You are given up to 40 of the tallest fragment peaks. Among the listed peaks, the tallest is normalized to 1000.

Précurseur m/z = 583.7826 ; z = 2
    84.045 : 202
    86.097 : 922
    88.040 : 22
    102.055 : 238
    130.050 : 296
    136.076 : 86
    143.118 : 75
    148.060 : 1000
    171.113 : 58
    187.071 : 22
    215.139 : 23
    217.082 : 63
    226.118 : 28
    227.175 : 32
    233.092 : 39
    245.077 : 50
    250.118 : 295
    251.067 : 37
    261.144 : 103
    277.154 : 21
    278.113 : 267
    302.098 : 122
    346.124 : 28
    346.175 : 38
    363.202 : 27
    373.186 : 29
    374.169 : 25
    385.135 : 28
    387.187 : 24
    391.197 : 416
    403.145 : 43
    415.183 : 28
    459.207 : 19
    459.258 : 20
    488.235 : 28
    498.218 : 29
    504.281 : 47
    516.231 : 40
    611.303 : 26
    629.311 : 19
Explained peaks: 148.060: y1; 86.097: L/I immonium; 391.197: b3; 130.050: y1-H2O; 250.118: a2; 278.113: b2; 102.055: E immonium; 84.045: E-H2O immonium; 302.098: int. DEG; 261.144: y2; 136.076: Y immonium; 143.118: int. GL-CO; 217.082: int. TD; 171.113: int. GL; 245.077: int. DE; 504.281: b4; 403.145: int. TDEG; 227.175: int. LL; 373.186: b3-H2O; 346.124: int. TDE; 415.183: int. DEGL; 363.202: a3; 374.169: b3-NH3; 215.139: int. LT; 187.071: int. EG; 88.040: D immonium; 277.154: int. YL; 459.207: int. LTDE
Leading candidate: NYLLTDEGLE - 0.99
Mods: none; Elemental formula: C51H79N11O20; Share of listed intensity explained: 93%; Taxon: Escherichia coli; Measured neutral mass: 1165.551 Da

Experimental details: Sample organism: Homo sapiens. Recorded for this sample: strain: HEK 293T cells (expression host); material: purified recombinant Sgk3 protein; extract: GluC digest. Enzyme used for proteolysis: Glu-C. Instrument = Q Exactive. Fragment m/z values are singly charged equivalents where a charge could be assigned, and as recorded otherwise.